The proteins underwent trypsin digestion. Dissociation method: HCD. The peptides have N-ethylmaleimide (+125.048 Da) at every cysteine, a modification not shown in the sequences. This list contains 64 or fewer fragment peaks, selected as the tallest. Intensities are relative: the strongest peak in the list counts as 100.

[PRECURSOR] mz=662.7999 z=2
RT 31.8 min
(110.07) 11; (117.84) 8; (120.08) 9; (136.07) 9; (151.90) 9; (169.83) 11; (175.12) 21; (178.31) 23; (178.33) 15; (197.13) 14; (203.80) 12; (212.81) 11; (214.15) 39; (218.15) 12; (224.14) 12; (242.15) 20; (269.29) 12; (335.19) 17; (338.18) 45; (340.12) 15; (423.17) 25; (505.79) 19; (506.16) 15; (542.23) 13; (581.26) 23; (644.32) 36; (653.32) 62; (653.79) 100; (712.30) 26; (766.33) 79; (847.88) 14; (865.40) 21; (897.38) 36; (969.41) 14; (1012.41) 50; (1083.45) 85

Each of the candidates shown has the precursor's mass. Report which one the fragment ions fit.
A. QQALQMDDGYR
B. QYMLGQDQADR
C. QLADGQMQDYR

Select C (QLADGQMQDYR). Matching b and y ions: 2 for A, 2 for B and 9 for C.

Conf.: confident
Identified fragments:
175.12	y1
338.18	y2
581.26	y4
712.30	y5
897.38	y7
1012.41	y8
1083.45	y9
542.23	y9^2
242.15	b2
224.14	b2-H2O
969.41	b9-H2O
214.15	a2
653.79	p-H2O^2
136.07	Y immonium